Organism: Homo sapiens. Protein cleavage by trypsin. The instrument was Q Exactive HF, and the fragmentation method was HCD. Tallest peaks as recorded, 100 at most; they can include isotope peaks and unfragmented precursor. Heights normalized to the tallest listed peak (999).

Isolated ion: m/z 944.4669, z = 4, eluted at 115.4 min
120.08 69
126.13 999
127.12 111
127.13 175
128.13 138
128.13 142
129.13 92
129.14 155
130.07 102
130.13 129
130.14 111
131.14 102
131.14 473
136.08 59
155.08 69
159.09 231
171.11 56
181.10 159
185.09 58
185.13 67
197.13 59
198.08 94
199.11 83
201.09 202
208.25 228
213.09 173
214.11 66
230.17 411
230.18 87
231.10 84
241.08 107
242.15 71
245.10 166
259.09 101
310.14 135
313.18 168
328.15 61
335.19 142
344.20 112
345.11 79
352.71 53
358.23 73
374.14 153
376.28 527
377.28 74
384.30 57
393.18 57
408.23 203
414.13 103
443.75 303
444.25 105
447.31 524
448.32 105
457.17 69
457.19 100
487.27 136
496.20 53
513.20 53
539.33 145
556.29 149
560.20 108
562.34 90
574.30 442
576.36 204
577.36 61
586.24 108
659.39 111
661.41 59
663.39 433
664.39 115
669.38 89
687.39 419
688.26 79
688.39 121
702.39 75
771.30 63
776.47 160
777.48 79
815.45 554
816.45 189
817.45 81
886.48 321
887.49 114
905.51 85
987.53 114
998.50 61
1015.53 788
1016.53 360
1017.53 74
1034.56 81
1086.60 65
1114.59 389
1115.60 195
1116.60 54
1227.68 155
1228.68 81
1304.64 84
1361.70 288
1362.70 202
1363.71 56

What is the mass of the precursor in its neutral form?
(m/z − 1.00728) × 4 = 3773.838 Da.

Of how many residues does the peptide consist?
29 amino acid residues.

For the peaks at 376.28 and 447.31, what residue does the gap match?
For a gap of 71.03, the match is alanine (A), with residue mass 71.04.

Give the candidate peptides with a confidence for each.
(tmt)-QESLQAEVIPDPM(ox)EGEQTWPTEEELSEAK(tmt) (0.98)

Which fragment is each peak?
126.13 (reporter); 127.12 (reporter); 127.13 (reporter); 128.13 (reporter); 128.13 (reporter); 129.13 (reporter); 129.14 (reporter); 130.13 (reporter); 130.14 (reporter); 131.14 (reporter); 131.14 (reporter); 159.09 (immonium W); 171.11 (int(PT-CO)); 181.10 (int(PT-H2O)); 185.09 (int(PD-CO)); 199.11 (int(PT)); 201.09 (int(AE)); 213.09 (int(PD)); 230.17 (cleaved tag); 231.10 (int(TE)); 241.08 (int(EE-H2O)); 242.15 (int(LQ)); 245.10 (int(PM(ox))); 259.09 (int(EE)); 310.14 (int(PDP)); 328.15 (int(PTE)); 358.23 (b1); 374.14 (int(PM(ox)E)); 376.28 (y1); 377.28 (y1 iso1); 447.31 (y2); 448.32 (y2 iso1); 457.17 (int(PDPM(ox))); 457.19 (int(PTEE)); 487.27 (b2); 556.29 (b3-H2O); 560.20 (int(PM(ox)EGE)); 574.30 (b3); 576.36 (y3); 577.36 (y3 iso1); 586.24 (int(PTEEE)); 659.39 (a4); 663.39 (y4); 664.39 (y4 iso1); 669.38 (b4-H2O); 687.39 (b4); 688.26 (int(PM(ox)EGEQ)); 688.39 (b4 iso1); 776.47 (y5); 777.48 (y5 iso1); 815.45 (b5); 816.45 (b5 iso1); 817.45 (b5 iso2); 886.48 (b6); 887.49 (b6 iso1); 905.51 (y6); 987.53 (a7); 998.50 (b7-NH3); 1015.53 (b7); 1016.53 (b7 iso1); 1017.53 (b7 iso2); 1034.56 (y7); 1086.60 (a8); 1114.59 (b8); 1115.60 (b8 iso1); 1116.60 (b8 iso2); 1227.68 (b9); 1228.68 (b9 iso1); 1361.70 (y10); 1362.70 (y10 iso1); 1363.71 (y10 iso2)

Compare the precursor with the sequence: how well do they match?
The computed m/z is 944.4632; the error is therefore +4.0 ppm.

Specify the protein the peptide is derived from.
Pre-rRNA-processing protein TSR1 homolog (TSR1, Q2NL82), residues 352 to 380.

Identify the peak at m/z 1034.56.
Assignment for m/z 1034.56: y7, i.e. the last 7 residues (EELSEAK), charge 1+.